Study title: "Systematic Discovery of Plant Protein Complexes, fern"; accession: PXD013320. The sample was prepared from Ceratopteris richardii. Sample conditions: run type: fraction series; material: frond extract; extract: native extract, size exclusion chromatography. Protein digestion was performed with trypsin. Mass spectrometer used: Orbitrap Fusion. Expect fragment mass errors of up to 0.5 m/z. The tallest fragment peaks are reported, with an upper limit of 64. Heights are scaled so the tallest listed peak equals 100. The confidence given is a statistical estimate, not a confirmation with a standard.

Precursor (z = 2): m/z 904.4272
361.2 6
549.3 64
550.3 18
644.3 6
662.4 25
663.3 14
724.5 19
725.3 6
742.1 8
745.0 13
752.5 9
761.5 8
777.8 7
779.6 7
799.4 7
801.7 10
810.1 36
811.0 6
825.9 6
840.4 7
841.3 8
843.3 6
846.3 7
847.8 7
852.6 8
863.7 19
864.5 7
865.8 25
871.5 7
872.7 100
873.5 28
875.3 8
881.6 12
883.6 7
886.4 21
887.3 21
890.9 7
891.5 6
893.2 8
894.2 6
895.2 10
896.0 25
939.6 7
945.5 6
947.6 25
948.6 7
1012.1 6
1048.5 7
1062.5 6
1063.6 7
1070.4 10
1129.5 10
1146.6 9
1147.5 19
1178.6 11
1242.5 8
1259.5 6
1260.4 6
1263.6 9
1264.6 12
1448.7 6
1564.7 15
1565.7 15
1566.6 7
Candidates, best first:
  [Acetyl]-M[Oxidation]NGPSSNDWVLPAHPK: 99%
Modified residues: acetylation on the N-terminus and oxidation on M1
Precursor mass error: +2.2 ppm
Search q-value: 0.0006
From protein: phosphoglycerate mutase (2,3-diphosphoglycerate-independent) (KP509_03G047400, A0A8T2V3S1)
Residues: 1-16
Organism: Ceratopteris richardii
Observed mass: 1806.840 Da
Stretches of unproven order: N2-G3, P4-S5, S6-N7, P12-H14, P15-K16
Interpreted peaks: b3 = 361.2, y5 = 549.3, y5+i = 550.3, y6-H2O = 644.3, y6 = 662.4, y6+i = 663.3, y13^2 = 724.5, y7 = 761.5, y15^2 = 810.1, b8-H2O = 843.3, prec-H2O^2 = 895.2, y8 = 947.6, y8+i = 948.6, y9 = 1062.5, b10-NH3 = 1129.5, b10 = 1146.6, b11-NH3 = 1242.5, b11 = 1259.5, y11 = 1263.6, b14 = 1564.7, b14+i = 1565.7